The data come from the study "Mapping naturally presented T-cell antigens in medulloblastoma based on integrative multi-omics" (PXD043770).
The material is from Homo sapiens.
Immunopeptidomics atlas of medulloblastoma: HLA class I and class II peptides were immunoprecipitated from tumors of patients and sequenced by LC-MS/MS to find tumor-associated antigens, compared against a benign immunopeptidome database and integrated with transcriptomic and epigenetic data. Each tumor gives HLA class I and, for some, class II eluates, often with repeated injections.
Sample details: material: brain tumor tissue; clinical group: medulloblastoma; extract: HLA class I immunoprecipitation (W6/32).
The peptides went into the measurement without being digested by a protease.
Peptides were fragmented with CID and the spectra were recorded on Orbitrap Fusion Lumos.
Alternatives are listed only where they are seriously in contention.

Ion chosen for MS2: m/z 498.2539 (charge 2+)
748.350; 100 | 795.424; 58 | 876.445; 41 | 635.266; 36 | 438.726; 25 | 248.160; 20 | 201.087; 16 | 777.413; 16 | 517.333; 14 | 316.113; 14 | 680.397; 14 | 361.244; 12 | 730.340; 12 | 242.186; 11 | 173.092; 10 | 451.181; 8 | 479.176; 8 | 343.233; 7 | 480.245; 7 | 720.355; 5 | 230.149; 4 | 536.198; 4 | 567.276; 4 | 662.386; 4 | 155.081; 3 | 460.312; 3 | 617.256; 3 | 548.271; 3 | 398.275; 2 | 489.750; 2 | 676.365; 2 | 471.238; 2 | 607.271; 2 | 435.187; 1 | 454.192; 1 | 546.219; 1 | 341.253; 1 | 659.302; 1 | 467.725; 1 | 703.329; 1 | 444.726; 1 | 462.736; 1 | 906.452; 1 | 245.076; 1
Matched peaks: 173.092 [a2]; 201.087 [b2]; 230.149 [y2-H2O]; 242.186 [int(IK)]; 245.076 [int(ED)]; 248.160 [y2]; 316.113 [b3]; 341.253 [int(VIK)]; 343.233 [y3-H2O]; 361.244 [y3]; 398.275 [int(GVIK)]; 435.187 [int(DYGV)]; 438.726 [b8++]; 451.181 [a4]; 460.312 [y4]; 462.736 [y8++]; 479.176 [b4]; 517.333 [y5]; 536.198 [b5]; 607.271 [a6]; 617.256 [b6-H2O]; 635.266 [b6]; 662.386 [y6-H2O]; 680.397 [y6]; 720.355 [a7]; 730.340 [b7-H2O]; 748.350 [b7]; 777.413 [y7-H2O]; 795.424 [y7]; 876.445 [b8]; 906.452 [y8-H2O]
Top candidate: AEDYGVIKT - 0.99
Molecular formula: C44H70N10O16; Error: -3.9 ppm; Bonds covered: 8 of 8; Source protein: Transgelin (TAGLN, Q01995); Residues: 101-109; Precursor neutral mass: 994.493 Da